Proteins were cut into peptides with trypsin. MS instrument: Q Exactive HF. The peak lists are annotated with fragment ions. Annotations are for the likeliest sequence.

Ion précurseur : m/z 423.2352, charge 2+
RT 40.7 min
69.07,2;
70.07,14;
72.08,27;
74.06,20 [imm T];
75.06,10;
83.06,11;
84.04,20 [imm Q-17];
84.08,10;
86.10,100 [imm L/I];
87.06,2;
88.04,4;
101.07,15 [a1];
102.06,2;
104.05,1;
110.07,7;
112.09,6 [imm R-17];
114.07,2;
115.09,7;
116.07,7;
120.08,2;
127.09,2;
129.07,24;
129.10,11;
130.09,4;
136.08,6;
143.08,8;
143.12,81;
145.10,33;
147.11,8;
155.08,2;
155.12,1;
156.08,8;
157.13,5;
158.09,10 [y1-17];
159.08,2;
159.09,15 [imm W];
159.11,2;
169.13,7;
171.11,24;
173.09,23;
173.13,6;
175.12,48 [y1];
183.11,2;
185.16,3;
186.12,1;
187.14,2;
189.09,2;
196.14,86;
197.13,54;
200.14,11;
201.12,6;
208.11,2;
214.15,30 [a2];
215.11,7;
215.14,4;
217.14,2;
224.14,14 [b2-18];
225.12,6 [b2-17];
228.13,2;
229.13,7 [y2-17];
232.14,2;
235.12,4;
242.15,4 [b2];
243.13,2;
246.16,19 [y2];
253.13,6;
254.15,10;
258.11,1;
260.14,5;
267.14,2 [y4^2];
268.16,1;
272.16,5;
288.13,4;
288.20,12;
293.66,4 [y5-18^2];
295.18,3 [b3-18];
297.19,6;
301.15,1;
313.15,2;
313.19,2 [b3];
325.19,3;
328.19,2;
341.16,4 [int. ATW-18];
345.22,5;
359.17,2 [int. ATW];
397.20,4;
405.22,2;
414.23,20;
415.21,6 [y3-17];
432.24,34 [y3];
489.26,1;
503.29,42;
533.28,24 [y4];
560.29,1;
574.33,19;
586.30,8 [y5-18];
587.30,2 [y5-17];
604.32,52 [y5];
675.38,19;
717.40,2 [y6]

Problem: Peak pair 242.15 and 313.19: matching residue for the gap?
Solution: The match is alanine (A): gap 71.04, residue mass 71.04.

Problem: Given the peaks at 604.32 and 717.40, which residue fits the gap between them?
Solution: Gap 113.08: leucine or isoleucine (L/I), residue mass 113.08.

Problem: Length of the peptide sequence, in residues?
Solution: It contains 7 residues.

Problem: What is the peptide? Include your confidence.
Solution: QIATWAR 99%

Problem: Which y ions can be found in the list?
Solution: y1, y2, y3, y4, y5 and y6.

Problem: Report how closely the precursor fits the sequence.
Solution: A theoretical m/z of 423.2350 puts the error at +0.4 ppm.